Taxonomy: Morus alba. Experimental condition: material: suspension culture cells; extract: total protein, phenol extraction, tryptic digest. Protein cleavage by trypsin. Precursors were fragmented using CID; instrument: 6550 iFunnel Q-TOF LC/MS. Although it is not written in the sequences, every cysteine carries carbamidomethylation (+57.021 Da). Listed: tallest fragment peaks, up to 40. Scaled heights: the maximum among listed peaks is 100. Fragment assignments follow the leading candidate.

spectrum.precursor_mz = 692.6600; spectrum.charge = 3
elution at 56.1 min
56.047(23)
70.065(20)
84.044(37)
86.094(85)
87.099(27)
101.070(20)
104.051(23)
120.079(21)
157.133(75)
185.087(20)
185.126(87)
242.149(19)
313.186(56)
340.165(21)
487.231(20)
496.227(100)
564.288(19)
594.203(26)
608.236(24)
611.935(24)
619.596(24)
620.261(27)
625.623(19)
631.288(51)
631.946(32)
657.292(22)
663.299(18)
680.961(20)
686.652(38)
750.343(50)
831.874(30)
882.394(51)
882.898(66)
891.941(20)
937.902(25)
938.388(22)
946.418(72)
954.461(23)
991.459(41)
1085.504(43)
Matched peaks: -
Putative IDs: none found
Measured neutral mass: 2074.958 Da